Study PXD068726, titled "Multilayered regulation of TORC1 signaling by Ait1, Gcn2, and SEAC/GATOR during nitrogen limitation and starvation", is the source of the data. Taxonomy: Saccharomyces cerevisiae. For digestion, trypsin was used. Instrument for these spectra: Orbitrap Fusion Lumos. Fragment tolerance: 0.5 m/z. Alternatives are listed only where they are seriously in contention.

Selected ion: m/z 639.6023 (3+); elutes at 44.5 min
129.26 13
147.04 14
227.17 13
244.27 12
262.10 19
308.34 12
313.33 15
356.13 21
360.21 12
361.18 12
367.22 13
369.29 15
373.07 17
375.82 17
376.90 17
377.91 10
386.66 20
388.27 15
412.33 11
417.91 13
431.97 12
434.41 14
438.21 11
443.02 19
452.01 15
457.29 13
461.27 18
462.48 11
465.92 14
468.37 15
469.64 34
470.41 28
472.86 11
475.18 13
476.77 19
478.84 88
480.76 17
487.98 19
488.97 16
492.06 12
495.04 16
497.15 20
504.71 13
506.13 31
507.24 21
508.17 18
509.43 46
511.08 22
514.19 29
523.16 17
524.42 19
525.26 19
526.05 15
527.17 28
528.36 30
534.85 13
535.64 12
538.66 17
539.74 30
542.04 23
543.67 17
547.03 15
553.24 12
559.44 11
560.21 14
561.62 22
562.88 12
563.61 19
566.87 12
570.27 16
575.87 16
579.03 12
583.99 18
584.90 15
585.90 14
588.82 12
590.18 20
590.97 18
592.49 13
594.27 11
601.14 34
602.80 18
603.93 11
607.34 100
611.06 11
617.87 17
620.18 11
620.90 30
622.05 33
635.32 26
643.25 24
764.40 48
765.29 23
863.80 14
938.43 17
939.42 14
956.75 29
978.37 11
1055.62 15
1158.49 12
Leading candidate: KRAASEES(+79.97)DVEEDEDK [leaning, 75%]; or KRAAS(+79.97)EESDVEEDEDK [doubtful, 25%]
Measured neutral mass: 1915.785 Da
Ion assignments (first sequence):
m/z 147.04: y1
m/z 262.10: y2
m/z 356.13: b3
m/z 373.07: y3-H2O
m/z 386.66: b7^2
m/z 478.84: b9-H3PO4^2
m/z 506.13: y4
m/z 509.43: b13^3
m/z 514.19: b5
m/z 528.36: b10-H3PO4^2
m/z 607.34: prec-H3PO4^3
m/z 635.32: y5
m/z 643.25: b6
m/z 978.37: y8